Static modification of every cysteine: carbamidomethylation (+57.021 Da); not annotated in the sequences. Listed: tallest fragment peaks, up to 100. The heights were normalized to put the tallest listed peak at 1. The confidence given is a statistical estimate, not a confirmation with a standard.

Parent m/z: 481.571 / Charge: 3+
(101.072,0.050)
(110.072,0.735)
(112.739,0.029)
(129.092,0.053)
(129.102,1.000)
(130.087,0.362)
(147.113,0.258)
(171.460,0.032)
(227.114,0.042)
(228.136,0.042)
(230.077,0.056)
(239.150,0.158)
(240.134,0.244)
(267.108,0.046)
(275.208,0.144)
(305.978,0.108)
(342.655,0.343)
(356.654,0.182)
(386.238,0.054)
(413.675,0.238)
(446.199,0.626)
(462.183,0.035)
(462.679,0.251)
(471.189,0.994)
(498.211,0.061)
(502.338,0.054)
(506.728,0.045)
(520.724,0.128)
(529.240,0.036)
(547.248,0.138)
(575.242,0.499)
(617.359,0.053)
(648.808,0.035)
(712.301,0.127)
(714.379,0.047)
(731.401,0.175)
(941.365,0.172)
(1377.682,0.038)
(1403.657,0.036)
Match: SRSDEHNDVQKK (99%)
PTMs: none
Formula: C57H95N21O23
Calculated monoisotopic mass: 1441.6910 Da
Cleavages seen: 8 of 11
Organism: Homo sapiens
Neutral mass: 1441.691 Da
Annotation: {"147.113": "y1", "275.208": "y2", "502.338": "y4", "617.359": "y5", "731.401": "y6", "446.199": "b4", "575.242": "b5", "712.301": "b6", "356.654": "b6^2", "413.675": "b7^2", "941.365": "b8", "471.189": "b8^2", "520.724": "b9^2", "648.808": "b11^2", "129.102": "y1-H2O", "130.087": "y1-NH3", "386.238": "y3-NH3", "714.379": "y6-NH3", "227.114": "b2-NH3", "462.183": "b8-H2O^2", "462.679": "b8-NH3^2", "547.248": "a5", "228.136": "internal-VQ", "230.077": "internal-ND", "267.108": "internal-EH", "101.072": "immonium Q", "110.072": "immonium H"}

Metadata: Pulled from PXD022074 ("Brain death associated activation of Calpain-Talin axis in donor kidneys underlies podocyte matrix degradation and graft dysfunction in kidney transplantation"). This one is from Homo sapiens. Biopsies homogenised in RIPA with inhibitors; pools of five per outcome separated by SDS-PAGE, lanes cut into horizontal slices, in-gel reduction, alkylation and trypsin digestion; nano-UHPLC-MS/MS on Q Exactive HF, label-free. Recorded for this sample: run type: fraction series; material: kidney cortex biopsy, pooled; fraction: gel slice 03. Peptides were generated by digestion with trypsin. Acquisition was done on Q Exactive HF.